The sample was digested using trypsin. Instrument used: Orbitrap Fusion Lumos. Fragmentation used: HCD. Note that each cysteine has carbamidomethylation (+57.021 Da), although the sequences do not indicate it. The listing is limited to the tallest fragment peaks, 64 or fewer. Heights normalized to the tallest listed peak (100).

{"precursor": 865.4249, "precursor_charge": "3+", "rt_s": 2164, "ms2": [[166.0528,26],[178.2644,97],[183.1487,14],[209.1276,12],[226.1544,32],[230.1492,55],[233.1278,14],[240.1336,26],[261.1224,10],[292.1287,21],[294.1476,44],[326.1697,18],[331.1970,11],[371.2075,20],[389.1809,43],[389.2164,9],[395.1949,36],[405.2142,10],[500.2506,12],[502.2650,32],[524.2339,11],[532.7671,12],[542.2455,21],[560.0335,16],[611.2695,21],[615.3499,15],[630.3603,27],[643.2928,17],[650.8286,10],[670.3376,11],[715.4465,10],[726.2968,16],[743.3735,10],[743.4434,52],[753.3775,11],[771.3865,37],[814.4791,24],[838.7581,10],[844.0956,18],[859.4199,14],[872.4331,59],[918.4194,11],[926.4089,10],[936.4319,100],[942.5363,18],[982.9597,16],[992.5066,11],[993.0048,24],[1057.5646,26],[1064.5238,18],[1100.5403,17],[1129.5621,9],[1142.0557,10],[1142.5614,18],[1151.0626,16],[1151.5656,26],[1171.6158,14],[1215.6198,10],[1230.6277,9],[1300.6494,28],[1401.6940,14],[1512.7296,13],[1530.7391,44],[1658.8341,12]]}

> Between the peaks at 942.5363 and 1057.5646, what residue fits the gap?
Delta = 115.0283; match: aspartate (D) (residue mass 115.0269).

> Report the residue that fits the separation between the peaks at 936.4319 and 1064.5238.
The spacing comes out at 128.0919. That corresponds to lysine (K), residue mass 128.0950.

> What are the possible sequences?
* KPYQLIAQDNETEKPIDSETKM[Oxidation] - 98%

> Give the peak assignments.
166.0528 y1
294.1476 y2
395.1949 y3
524.2339 y4
611.2695 y5
726.2968 y6
936.4319 y8
1064.5238 y9
532.7671 y9++
926.4089 y16++
982.9597 y17++
226.1544 b2
389.2164 b3
630.3603 b5
743.4434 b6
814.4791 b7
942.5363 b8
1057.5646 b9
1171.6158 b10
1300.6494 b11
650.8286 b11++
1401.6940 b12
1530.7391 b13
1658.8341 b14
992.5066 b17++
1100.5403 b19++
1151.0626 b20++
230.1492 y2-CH4SO
331.1970 y3-CH4SO
872.4331 y8-CH4SO
918.4194 y8-H2O
209.1276 b2-NH3
371.2075 b3-H2O
500.2506 b4-NH3
1512.7296 b13-H2O
1142.0557 b20-H2O++
715.4465 a6
844.0956 parent-CH4SO+++
859.4199 parent-H2O+++
233.1278 internal-PY-CO
261.1224 internal-PY
292.1287 internal-YQ
326.1697 internal-PID
389.1809 internal-PYQ
405.2142 internal-YQL
502.2650 internal-PYQL
542.2455 internal-PIDSE
615.3499 internal-PYQLI
643.2928 internal-PIDSET
993.0048 b17++ isotope
1142.5614 b20-H2O++ isotope
1151.5656 b20++ isotope

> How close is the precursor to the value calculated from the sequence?
The theoretical value, m/z 865.4267, yields a relative error of -2.0 ppm.

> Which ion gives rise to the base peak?
It is y8 at m/z 936.4319: the last 8 residues (PIDSETKM), charge 1+.

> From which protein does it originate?
Amino acid transporter (SLC1A3, A0A2I3LY38, Papio anubis), residues 521 to 542.

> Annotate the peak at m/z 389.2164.
The peak at m/z 389.2164 is b3: the first 3 residues (KPY), charge 1+.